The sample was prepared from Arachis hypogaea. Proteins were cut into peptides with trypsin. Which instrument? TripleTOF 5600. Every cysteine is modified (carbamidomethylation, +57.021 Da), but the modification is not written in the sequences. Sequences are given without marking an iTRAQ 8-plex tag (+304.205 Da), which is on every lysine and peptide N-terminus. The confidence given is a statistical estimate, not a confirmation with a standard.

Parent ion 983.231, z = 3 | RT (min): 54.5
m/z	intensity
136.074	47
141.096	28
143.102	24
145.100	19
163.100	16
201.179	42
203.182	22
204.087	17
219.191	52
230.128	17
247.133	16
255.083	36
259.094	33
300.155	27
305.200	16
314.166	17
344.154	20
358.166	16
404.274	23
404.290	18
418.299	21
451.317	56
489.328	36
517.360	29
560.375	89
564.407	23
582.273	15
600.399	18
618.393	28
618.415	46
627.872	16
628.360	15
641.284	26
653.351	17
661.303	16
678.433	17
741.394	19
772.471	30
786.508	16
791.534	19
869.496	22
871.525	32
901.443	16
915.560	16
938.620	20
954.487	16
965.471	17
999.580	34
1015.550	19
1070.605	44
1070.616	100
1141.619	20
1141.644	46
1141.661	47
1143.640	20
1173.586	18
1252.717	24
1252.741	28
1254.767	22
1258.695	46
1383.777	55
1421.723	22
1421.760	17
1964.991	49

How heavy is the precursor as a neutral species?
2946.671 Da [(m/z − 1.00728) × 3].

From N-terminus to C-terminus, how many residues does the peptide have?
It has 22 residues.

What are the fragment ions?
mz,ion
451.317,y1
564.407,y2
678.433,y3
791.534,y4
1252.717,y8
489.328,b2
560.375,b3
871.525,b6
999.580,b7
1070.616,b8
1141.644,b9
1383.777,b11
300.155,LGE internal

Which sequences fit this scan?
{"ALAPDVQAALEAQLGEQFINLK": "99%"}

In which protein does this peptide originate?
Heat shock 70 kDa protein, mitochondrial (Ahy_A10g050887, A0A445BAR6), residues 1924 to 1945; number of other genes with the same peptide: 1.

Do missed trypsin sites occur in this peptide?
No missed sites.

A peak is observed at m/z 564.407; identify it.
The peak at m/z 564.407 is assigned to y2, which represents the last 2 residues (LK), charge 1+.

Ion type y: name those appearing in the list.
y1, y2, y3, y4 and y8.